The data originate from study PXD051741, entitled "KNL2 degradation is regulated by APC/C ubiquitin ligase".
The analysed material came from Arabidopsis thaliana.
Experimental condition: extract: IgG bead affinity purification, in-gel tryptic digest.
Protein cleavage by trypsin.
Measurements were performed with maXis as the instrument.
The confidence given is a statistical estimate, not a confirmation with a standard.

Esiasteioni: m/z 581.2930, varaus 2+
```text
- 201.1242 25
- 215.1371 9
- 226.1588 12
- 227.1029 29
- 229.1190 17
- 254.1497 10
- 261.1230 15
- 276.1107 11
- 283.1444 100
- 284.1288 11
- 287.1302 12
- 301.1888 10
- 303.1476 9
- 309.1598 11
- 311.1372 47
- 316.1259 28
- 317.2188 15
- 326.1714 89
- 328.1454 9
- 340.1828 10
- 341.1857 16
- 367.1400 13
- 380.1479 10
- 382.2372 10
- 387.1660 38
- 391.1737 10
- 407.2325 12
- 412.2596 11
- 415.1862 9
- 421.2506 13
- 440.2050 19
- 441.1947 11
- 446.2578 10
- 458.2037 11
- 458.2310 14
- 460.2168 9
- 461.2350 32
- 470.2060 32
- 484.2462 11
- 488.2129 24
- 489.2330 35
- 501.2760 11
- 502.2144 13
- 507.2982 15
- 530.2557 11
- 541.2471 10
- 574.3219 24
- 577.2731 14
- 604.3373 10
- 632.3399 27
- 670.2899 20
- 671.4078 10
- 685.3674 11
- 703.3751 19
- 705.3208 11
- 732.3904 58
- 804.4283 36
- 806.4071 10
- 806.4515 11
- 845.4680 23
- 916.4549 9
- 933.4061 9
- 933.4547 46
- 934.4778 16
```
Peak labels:
y_3: 317.2188
y_4: 446.2578
y_5: 632.3399
y_6: 703.3751
y_7: 804.4283
y_8: 933.4547
b_2: 229.1190
b_5: 530.2557
y_6-18: 685.3674
y_8-17: 916.4549
y_8-18^2: 458.2310
b_4-18: 441.1947
a_2: 201.1242
internal AWE: 387.1660
internal AWEA: 458.2037
internal ETAW: 488.2129
Best candidate: DIETAWEAVK
ID confidence: confident, 99%
Calculated monoisotopic mass: 1160.5714 Da
Precursor error: +0.1 ppm
Cleavages seen: 6 of 9
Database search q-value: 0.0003